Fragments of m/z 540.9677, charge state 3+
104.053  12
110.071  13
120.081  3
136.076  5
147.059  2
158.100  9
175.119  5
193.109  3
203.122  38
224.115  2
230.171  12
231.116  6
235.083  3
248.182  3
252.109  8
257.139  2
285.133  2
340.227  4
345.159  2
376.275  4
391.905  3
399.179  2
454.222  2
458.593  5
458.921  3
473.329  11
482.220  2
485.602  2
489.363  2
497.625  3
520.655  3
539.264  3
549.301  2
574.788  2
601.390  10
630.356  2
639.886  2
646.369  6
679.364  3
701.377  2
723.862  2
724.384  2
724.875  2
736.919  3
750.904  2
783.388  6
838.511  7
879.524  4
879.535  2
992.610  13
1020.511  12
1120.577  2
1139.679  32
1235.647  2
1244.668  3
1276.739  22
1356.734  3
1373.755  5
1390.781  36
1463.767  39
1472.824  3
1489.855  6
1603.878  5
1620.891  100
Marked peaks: parent = 1620.891, a2 = 203.122, y9 = 1390.781, y7 = 1139.679, y8 = 1276.739, imm. H = 110.071, y6 = 992.610, imm. M = 104.053, whole tag = 230.171, int NH = 252.109, b2 = 231.116, y10 = 1489.855, y1 = 175.119, y9-NH3 = 1373.755, y3²⁺ = 340.227, y5 = 879.524, y10-NH3²⁺ = 736.919, imm. F = 120.081, y10-NH3 = 1472.824, int NH-CO = 224.115, int NHF = 399.179, int HF = 285.133, b4 = 482.220, a4 = 454.222, y8-NH3²⁺ = 630.356, b3 = 345.159, int HF-CO = 257.139
Proposed sequence: MVNHFIAEFK[TMT6plex]R - 0.99
Chemical formula: C72[13C]4H118N19[15N]O17S | Bond coverage: 8 of 10 | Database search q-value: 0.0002 | Measured neutral mass: 1619.881 Da | Residues the ladder does not order: A7-E8, F9-K10

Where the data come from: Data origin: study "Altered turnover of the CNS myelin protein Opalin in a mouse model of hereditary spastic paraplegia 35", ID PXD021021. Organism: Mus musculus. The proteins had been digested by trypsin. Instrument of acquisition: LTQ Orbitrap Velos. Fragments with a clear isotope pattern were recalculated as singly charged ions.